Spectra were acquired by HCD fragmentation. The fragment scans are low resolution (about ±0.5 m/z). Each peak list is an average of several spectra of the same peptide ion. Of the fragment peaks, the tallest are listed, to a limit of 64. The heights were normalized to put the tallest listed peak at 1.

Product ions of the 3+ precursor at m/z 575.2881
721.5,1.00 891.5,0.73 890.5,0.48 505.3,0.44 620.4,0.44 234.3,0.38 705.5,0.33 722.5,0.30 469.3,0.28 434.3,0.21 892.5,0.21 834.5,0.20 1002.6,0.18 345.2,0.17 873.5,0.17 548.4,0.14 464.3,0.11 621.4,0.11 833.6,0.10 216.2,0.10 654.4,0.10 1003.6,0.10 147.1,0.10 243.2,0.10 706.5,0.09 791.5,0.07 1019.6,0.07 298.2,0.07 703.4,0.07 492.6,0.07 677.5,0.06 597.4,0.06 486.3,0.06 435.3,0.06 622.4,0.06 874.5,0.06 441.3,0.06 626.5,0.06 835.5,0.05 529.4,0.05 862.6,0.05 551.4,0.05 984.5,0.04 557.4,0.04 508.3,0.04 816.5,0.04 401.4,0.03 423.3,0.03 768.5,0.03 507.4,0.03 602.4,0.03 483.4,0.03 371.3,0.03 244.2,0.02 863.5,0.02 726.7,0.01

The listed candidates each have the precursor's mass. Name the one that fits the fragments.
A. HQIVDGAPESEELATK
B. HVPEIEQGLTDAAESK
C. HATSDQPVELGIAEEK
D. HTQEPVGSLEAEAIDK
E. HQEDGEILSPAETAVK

Candidate B, HVPEIEQGLTDAAESK. Ion matches (b and y): 6 for A, 13 for B, 2 for C, 1 for D and 3 for E.

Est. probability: 0.99
Fragment assignments: y1 = 147.1, y2-18 = 216.2, y2 = 234.3, y3-18 = 345.2, y4 = 434.3, y5 = 505.3, a5 = 548.4, y6-18 = 602.4, y6 = 620.4, y6 iso1 = 621.4, a6 = 677.5, y7-18 = 703.4, b6 = 705.5, b6 iso1 = 706.5, y7 = 721.5, y7 iso1 = 722.5, b7 = 833.6, y8 = 834.5, y8 iso1 = 835.5, y9-18 or b8-17 = 873.5, b8 = 890.5, y9 = 891.5, y9 iso1 = 892.5, y10-17 = 1002.6, y10 = 1019.6